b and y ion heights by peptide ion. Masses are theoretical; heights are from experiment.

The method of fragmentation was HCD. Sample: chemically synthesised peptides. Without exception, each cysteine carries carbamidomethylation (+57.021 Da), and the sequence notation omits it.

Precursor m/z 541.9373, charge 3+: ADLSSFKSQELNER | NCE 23
187.071 160 b2
300.155 110 b3
387.187 50 b4
418.204 50 y3
502.262 50 y8^2
531.289 40 y4
575.796 140 y9^2
619.312 519 y10^2
660.331 40 y5
662.828 999 y11^2
719.370 380 y12^2
776.884 100 y13^2
875.422 30 y7

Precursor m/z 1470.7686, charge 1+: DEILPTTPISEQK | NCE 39
147.113 80 y1
245.077 999 b2
275.171 130 y2
358.161 420 b3
404.214 30 y3
471.245 40 b4
491.246 340 y4
604.330 30 y5
701.383 350 y6
802.430 60 y7
1000.531 50 y9

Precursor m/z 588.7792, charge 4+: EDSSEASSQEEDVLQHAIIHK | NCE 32
147.113 260 y1
245.077 180 b2
284.172 370 y2
359.722 70 y6^2
397.256 200 y3
419.141 40 b4
423.751 50 y7^2
480.293 260 y8^2
510.340 140 y4
529.827 300 y9^2
548.183 190 b5
581.377 150 y5
587.341 470 y10^2
619.221 150 b6
651.862 549 y11^2
716.383 999 y12^2
718.436 410 y6
780.412 150 y13^2
823.928 290 y14^2
846.494 190 y7
867.444 170 y15^2
902.963 50 y16^2
959.578 210 y8
1058.647 50 y9

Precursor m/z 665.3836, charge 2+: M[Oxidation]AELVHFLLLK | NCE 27
147.113 629 y1
219.080 899 b2
260.197 639 y2
348.122 809 b3
373.281 270 y3
385.750 30 y6^2
422.705 40 b7^2
435.284 40 y7^2
461.206 450 b4
479.247 130 b8^2
486.365 180 y4
491.826 70 y8^2
535.789 150 b9^2
556.347 230 y9^2
560.275 220 b5
591.866 90 y10^2
697.334 200 b6
770.492 999 y6
844.402 150 b7
869.561 699 y7
957.486 280 b8
982.645 579 y8
1070.570 480 b9
1111.687 440 y9
1182.724 130 y10
1183.654 320 b10

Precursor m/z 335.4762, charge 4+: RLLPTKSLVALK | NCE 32
147.113 470 y1
166.121 10 y3^2
260.197 220 y2
270.192 999 b2
272.197 10 y5^2
331.234 330 y3
379.760 20 y7^2
383.277 360 b3
398.756 80 b7^2
430.302 80 y4
455.298 50 b8^2
478.811 30 y9^2
543.386 30 y5
581.377 150 b5
630.419 160 y6
709.472 80 b6
758.513 70 y7
796.504 10 b7
859.561 60 y8

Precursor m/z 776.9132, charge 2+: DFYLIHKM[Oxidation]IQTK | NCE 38
147.113 120 y1
248.160 270 y2
263.103 999 b2
376.219 80 y3
426.166 879 b3
451.250 90 y7^2
489.303 90 y4
507.792 30 y8^2
539.250 230 b4
564.334 30 y9^2
636.339 120 y5
645.866 20 y10^2
652.334 40 b5
764.433 110 y6
789.393 60 b6
901.492 160 y7
917.488 70 b7
1014.576 60 y8
1127.661 30 y9

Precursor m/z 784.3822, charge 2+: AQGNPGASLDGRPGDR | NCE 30
175.119 999 y1
200.103 360 b2
257.124 100 b3
371.167 130 b4
444.220 569 y4
599.302 529 y12^2
657.343 649 y6
684.834 330 y14^2
911.422 390 b10
1124.544 120 b12
1393.646 380 b15

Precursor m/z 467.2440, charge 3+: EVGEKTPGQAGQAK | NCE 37
147.113 150 y1
218.150 320 y2
229.118 80 b2
237.637 20 y5^2
286.140 20 b3
346.208 70 y3
371.193 20 b7^2
378.704 180 y8^2
403.230 569 y4
429.227 30 y9^2
474.267 699 y5
493.275 40 y10^2
586.307 90 y12^2
602.326 110 y6
627.310 110 b13^2
644.325 30 b6
659.347 290 y7
756.400 999 y8
857.448 170 y9
985.543 20 y10

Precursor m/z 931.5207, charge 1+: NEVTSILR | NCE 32
175.119 999 y1
244.093 639 b2
288.203 150 y2
343.161 759 b3
401.287 110 y3
444.209 370 b4
488.319 150 y4
531.241 200 b5
589.367 110 y5
644.325 130 b6
688.435 839 y6

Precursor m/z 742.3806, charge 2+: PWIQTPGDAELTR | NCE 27
276.167 10 y2
284.139 779 b2
389.251 10 y3
397.223 280 b3
518.293 10 y4
525.282 180 b4
589.330 100 y5
600.815 10 y11^2
626.330 170 b5
693.854 40 y12^2
761.379 40 y7
858.432 999 y8
895.431 40 b8
959.479 480 y9
1087.538 440 y10
1200.622 549 y11
1386.701 30 y12

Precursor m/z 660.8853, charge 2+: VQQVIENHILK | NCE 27
147.113 130 y1
228.134 999 b2
260.197 160 y2
356.193 619 b3
373.281 70 y3
433.758 20 y7^2
455.261 270 b4
474.749 20 b8^2
483.293 20 y8^2
510.340 70 y4
531.291 30 b9^2
547.322 280 y9^2
568.345 60 b5
611.351 190 y10^2
624.383 160 y5
697.388 30 b6
753.425 400 y6
866.509 809 y7
948.490 80 b8
965.578 599 y8
1061.574 90 b9
1093.636 939 y9
1174.658 90 b10

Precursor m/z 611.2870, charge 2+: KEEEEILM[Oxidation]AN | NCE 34
133.061 859 y1
204.098 589 y2
258.145 60 b2
323.140 20 b5^2
351.133 240 y3
379.682 30 b6^2
387.187 80 b3
436.224 70 b7^2
464.217 80 y4
509.742 50 b8^2
516.230 80 b4
645.273 420 b5
758.357 999 b6
871.441 739 b7
1018.476 140 b8
1089.513 50 b9

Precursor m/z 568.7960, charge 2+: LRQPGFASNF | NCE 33
166.086 509 y1
270.192 290 b2
276.666 90 b5^2
280.129 330 y2
350.200 180 b6^2
367.161 60 y3
385.719 300 b7^2
398.251 460 b3
429.235 140 b8^2
438.198 10 y4
486.257 40 b9^2
495.304 30 b4
552.325 430 b5
699.394 999 b6
739.341 100 y7
770.431 839 b7
857.463 599 b8
971.506 390 b9
1023.501 30 y9